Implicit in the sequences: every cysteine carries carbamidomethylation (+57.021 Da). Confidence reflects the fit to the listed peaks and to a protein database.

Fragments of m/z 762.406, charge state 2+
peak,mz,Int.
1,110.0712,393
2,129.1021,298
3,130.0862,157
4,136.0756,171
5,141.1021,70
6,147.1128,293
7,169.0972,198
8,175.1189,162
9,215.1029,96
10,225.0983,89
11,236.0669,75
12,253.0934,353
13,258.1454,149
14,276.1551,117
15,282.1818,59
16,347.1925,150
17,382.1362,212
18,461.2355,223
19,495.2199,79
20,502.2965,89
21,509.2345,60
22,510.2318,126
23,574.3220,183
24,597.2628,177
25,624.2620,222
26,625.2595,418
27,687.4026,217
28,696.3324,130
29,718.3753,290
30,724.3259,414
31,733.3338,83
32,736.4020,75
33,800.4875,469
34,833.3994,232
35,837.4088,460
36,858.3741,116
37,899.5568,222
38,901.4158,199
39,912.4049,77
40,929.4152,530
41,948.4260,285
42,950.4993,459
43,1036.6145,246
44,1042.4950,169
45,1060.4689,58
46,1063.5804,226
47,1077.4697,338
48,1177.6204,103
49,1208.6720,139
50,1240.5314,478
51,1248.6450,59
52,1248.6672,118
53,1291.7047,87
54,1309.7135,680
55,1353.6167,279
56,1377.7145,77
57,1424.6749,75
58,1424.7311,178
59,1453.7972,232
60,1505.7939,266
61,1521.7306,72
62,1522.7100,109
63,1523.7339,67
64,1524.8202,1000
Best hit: VDTGDHVIIINAEK
How sure: 0.99
Modified residues: none; Elemental formula: C66H110N18O23; Calculated monoisotopic mass: 1522.7991 Da; Matched intensity: 53%; Cleavages seen: 12 of 13; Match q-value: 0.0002; Cleavage: one end was not made by the enzyme; Order not fixed by the main ion series: G4-D5
Labelled peaks: 147.1128 -> y1 | 276.1551 -> y2 | 347.1925 -> y3 | 461.2355 -> y4 | 574.3220 -> y5 | 687.4026 -> y6 | 800.4875 -> y7 | 899.5568 -> y8 | 1036.6145 -> y9 | 1208.6720 -> y11 | 1309.7135 -> y12 | 1424.7311 -> y13 | 215.1029 -> b2 | 625.2595 -> b6 | 724.3259 -> b7 | 837.4088 -> b8 | 950.4993 -> b9 | 1063.5804 -> b10 | 1177.6204 -> b11 | 1248.6672 -> b12 | 1377.7145 -> b13 | 129.1021 -> y1-H2O | 130.0862 -> y1-NH3 | 258.1454 -> y2-H2O | 1291.7047 -> y12-H2O | 597.2628 -> a6 | 696.3324 -> a7 | 225.0983 -> internal DH-CO | 253.0934 -> internal DH | 110.0712 -> imm H

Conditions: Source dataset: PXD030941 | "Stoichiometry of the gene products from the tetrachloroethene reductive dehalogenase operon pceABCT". The protein sample was treated with trypsin for digestion. Analysis was carried out on Orbitrap Exploris 480.